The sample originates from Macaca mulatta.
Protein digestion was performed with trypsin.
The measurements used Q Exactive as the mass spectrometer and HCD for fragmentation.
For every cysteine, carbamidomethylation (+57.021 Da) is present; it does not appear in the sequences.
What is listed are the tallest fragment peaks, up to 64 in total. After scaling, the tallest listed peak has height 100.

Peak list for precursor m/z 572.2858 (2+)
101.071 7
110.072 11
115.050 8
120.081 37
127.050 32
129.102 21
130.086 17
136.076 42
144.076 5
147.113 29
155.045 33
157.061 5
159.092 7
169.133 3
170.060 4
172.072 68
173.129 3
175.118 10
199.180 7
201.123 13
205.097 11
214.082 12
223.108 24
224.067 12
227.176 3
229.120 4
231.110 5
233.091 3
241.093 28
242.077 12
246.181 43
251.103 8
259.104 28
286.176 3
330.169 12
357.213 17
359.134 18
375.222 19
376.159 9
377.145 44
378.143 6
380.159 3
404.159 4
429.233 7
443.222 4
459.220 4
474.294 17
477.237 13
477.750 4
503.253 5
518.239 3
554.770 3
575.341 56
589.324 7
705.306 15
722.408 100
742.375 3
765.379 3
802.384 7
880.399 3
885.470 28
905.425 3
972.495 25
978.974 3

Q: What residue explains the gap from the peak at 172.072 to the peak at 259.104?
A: It works out to 87.032, which fits serine (S) (residue mass 87.032).

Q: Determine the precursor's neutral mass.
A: Subtract 1.00728 from the m/z and multiply the result by 2: 1142.557 Da.

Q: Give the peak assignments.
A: imm F at 120.081 | y1-H2O at 129.102 | y1-NH3 at 130.086 | imm Y at 136.076 | a2 at 144.076 | y1 at 147.113 | b2-NH3 at 155.045 | b2 at 172.072 | internal-TV-CO at 173.129 | internal-TV at 201.123 | internal-SY-CO at 223.108 | internal-VE at 229.120 | a3 at 231.110 | internal-SY-H2O at 233.091 | b3-H2O at 241.093 | b3-NH3 at 242.077 | y2 at 246.181 | internal-SY at 251.103 | b3 at 259.104 | y3-H2O at 357.213 | y3 at 375.222 | b4-H2O at 404.159 | internal-TVEV at 429.233 | y4 at 474.294 | internal-FTVE at 477.237 | y8-H2O²⁺ at 477.750 | y5 at 575.341 | y6 at 722.408 | y7 at 885.470 | y8 at 972.495

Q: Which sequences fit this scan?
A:
#1 GNSYFTVEVK 0.99